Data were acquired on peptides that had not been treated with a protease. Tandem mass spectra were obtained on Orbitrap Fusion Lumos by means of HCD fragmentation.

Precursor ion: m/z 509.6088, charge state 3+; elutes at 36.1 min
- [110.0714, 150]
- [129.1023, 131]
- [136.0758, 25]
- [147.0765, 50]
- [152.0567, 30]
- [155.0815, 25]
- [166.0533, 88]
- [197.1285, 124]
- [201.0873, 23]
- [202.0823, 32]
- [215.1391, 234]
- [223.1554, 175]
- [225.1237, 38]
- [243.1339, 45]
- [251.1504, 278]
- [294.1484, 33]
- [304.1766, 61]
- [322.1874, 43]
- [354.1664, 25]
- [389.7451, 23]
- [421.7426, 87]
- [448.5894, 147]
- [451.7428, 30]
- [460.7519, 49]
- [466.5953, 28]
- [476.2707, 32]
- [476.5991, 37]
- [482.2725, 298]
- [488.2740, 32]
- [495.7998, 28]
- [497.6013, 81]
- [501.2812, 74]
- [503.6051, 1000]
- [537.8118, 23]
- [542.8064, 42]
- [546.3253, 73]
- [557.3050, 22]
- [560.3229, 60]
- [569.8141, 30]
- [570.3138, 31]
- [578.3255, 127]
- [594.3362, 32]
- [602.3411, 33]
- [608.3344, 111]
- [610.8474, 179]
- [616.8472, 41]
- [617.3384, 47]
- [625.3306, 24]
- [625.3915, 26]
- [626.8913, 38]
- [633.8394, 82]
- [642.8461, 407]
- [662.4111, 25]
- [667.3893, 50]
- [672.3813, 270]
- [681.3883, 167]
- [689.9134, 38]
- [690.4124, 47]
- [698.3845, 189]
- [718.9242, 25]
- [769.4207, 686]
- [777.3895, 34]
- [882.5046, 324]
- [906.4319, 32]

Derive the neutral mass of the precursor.
The value is 1525.805 Da, the product of (m/z − 1.00728) and 3.

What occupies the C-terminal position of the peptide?
M = methionine.

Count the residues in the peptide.
12 amino acid residues.

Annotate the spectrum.
110.0714 immonium H; 166.0533 y1; 201.0873 internal EA; 215.1391 a2; 225.1237 b2-18; 243.1339 b2; 294.1484 y2; 354.1664 b3-18; 389.7451 y6-64^2+; 421.7426 y6^2+; 466.5953 y11^3+; 488.2740 prec-64^3+; 503.6051 prec-18^3+; 542.8064 y8^2+; 546.3253 y9-64^2+; 569.8141 y9-17^2+; 570.3138 y9-17^2+ 13C; 578.3255 y9^2+; 608.3344 b10-18^2+; 610.8474 y10-64^2+; 617.3384 b10^2+; 633.8394 y10-18^2+; 642.8461 y10^2+; 672.3813 b11-18^2+; 681.3883 b11^2+

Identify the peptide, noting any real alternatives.
ELEALERRVHKM(ox) [almost certain]